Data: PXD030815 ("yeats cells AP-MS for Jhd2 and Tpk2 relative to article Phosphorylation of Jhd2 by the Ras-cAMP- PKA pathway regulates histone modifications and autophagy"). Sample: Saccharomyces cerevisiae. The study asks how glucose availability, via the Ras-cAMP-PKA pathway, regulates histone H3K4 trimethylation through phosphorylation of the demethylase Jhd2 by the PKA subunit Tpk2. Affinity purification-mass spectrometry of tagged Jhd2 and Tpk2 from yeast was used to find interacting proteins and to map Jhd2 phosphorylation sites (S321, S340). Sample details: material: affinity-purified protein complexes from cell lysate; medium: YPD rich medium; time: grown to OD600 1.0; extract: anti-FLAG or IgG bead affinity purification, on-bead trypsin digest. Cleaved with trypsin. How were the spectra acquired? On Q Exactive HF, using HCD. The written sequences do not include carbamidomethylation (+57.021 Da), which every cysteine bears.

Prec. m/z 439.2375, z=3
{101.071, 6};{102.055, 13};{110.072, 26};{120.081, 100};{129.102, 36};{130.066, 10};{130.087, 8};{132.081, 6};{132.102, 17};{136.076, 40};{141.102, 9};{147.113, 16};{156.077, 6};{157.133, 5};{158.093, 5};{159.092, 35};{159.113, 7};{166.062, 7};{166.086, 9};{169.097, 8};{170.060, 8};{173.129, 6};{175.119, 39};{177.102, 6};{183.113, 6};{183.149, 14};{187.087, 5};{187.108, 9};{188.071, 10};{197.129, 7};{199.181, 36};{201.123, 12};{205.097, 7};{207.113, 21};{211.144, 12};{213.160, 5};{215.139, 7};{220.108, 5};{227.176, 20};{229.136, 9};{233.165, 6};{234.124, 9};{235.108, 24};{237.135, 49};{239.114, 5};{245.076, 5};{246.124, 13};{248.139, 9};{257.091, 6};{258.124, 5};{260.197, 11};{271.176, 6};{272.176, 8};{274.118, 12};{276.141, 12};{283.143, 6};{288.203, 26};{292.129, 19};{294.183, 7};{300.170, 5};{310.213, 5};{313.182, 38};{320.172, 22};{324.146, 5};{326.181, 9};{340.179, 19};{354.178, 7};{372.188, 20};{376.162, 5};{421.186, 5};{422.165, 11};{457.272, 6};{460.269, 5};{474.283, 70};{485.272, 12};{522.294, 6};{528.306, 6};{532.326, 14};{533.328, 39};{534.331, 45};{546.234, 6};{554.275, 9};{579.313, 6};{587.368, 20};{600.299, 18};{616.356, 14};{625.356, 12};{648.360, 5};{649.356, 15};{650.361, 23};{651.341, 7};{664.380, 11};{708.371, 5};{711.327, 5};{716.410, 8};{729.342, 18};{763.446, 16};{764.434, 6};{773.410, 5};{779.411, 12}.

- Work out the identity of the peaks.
  y_1 +R 175.119 | y_2 +L 288.203 | y_3 +W 474.283 | y_4 +L 587.368 | y_5 +E 716.410 | b_4 372.188 | b_5 +I 485.272 | b_6 +D 600.299 | b_7 +E 729.342 | y_1-17 158.093 | y_2-17 271.176 | b_2-17 169.097 | b_3-18^2+ 120.081 | b_4-18 354.178 | b_7-18 711.327 | imm(E) 102.055 | imm(W) 159.092

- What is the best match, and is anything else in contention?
  KGADIDELWLR 99%